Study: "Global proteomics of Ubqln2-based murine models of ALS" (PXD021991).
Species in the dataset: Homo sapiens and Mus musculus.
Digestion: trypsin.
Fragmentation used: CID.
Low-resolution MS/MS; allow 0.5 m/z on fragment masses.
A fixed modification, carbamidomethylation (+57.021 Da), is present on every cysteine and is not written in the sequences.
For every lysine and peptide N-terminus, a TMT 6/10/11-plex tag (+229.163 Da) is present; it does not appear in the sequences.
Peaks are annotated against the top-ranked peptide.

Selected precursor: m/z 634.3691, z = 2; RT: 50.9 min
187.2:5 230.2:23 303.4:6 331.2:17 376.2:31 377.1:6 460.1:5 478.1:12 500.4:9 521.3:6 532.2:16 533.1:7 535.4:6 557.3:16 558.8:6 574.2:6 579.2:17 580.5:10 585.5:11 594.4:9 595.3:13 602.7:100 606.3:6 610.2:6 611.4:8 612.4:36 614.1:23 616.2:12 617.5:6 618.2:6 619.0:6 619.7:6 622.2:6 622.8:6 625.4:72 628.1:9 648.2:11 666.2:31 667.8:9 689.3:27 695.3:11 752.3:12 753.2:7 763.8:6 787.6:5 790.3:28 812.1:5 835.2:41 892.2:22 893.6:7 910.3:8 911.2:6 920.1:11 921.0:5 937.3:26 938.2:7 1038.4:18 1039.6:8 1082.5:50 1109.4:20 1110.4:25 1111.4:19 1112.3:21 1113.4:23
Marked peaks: b1 331.2, y1 376.2, y1 isotope 377.1, b2 478.1, b3 579.2, precursor-H2O^2 625.4, b4-H2O 648.2, b4 666.2, y4 689.3, y5 790.3, b6 892.2, y6 937.3, y6 isotope 938.2
Sequences that fit: {"TFTSPEK": "99%"}
Modifications: only the fixed ones | Elemental formula: C52[13C]8H96N10[15N]2O17 | Theoretical neutral mass: 1266.7225 Da | Precursor error: +0.9 ppm | Bond coverage: 5 of 6 | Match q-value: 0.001 | Protein match: SLAIN motif-containing protein 1 (Slain1, Q68FF7) | Position in protein: 193-199 | Precursor neutral mass: 1266.724 Da | Order taken from the database: P5-E6